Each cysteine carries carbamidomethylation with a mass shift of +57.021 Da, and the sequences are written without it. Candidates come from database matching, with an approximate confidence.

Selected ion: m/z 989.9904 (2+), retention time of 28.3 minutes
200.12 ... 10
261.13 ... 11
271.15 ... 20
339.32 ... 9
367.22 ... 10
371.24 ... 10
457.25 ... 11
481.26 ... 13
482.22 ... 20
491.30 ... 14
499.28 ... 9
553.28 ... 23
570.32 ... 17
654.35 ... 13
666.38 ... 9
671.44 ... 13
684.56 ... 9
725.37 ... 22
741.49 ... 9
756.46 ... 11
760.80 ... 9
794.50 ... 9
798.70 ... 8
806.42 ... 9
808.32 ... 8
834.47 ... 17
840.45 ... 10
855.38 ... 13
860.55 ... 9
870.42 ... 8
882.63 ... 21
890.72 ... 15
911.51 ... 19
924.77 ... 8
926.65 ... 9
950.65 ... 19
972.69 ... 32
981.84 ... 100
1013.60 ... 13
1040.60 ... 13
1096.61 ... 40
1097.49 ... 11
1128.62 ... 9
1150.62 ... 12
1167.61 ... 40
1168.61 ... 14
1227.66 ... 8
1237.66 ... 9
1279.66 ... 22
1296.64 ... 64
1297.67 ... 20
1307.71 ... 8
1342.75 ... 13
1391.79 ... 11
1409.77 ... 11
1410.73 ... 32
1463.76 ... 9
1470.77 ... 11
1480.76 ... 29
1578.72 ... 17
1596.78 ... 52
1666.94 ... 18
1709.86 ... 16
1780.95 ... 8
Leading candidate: QAAIDAIEAGKADAYTENK, 99%
PTMs: none
Precursor mass error: +1.0 ppm
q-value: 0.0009
Neutral mass: 1977.966 Da
Labelled peaks: 261.13 = y(2) | 491.30 = y(4) | 654.35 = y(5) | 725.37 = y(6) | 840.45 = y(7) | 911.51 = y(8) | 1096.61 = y(10) | 1167.61 = y(11) | 1296.64 = y(12) | 1409.77 = y(13) | 1480.76 = y(14) | 798.70 = y(15)++ | 890.72 = y(17)++ | 200.12 = b(2) | 271.15 = b(3) | 499.28 = b(5) | 570.32 = b(6) | 1150.62 = y(11)-NH3 | 1279.66 = y(12)-NH3 | 1391.79 = y(13)-H2O | 1463.76 = y(14)-NH3 | 1578.72 = y(15)-NH3 | 367.22 = b(4)-NH3 | 481.26 = b(5)-H2O | 482.22 = b(5)-NH3 | 553.28 = b(6)-NH3 | 666.38 = b(7)-NH3 | 794.50 = b(8)-H2O | 1237.66 = b(13)-NH3 | 1307.71 = b(14)-H2O | 1470.77 = b(15)-H2O | 1040.60 = a(11) | 981.84 = parent-NH3++ | 1097.49 = y(10) 13C | 1168.61 = y(11) 13C | 1297.67 = y(12) 13C

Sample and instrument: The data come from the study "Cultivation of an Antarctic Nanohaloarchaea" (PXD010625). Conditions of this sample: run type: fraction series; organism: Candidatus Nanohaloarchaeum antarcticus with Halorubrum lacusprofundi (enrichment co-culture); material: cells (whole cell protein extract); extract: SDS-PAGE gel slice, in-gel trypsin digest; fraction: gel slice below 52 kDa. Cleavage enzyme: trypsin. Acquisition was done on Orbitrap Fusion Lumos. Fragments were measured at unit resolution, so match them within 0.5 m/z.